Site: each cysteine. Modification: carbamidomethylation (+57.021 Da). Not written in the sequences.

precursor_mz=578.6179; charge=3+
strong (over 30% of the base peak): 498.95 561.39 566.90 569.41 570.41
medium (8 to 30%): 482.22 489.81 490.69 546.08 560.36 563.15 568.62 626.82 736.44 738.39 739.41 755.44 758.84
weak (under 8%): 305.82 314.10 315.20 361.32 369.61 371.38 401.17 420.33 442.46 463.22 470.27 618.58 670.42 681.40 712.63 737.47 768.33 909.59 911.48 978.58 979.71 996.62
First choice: AQGPQQQPGSEGPSYAK[Label:2H(4)]
Confidence in the match: very strong, 99%
Next best: n/a
Modifications: a SILAC label on K17 | Calculated mass: 1732.8318 Da | Intensity explained: 46% | Cleavages seen: 5 of 16 | From protein: Mitochondrial import inner membrane translocase subunit TIM50 (TIMM50, Q3ZCQ8) | Protein's organism: Homo sapiens | Neutral mass: 1732.832 Da | Order not shown by the fragments: A1-Q5, P8-S10, E11-G12, P13-K17
Assigned peaks: 569.41 y5, 498.95 y10++, 563.15 y11++, 546.08 b11-H2O++, 738.39 b7, 626.82 y12++, 489.81 y10-H2O++, 755.44 y7, 482.22 b5, 758.84 y15-H2O++, 978.58 y10-H2O, 996.62 y10, 979.71 y10-H2O isotope

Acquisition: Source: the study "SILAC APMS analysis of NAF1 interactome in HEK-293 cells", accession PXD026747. Sample organism: Homo sapiens. Experimental condition: strain: Flp-In T-REx 293; material: cells; time: 3 h induction. Proteins were proteolysed with trypsin. Instrument | LTQ Orbitrap Elite. Fragment masses are of low resolution, good to about 0.5 m/z.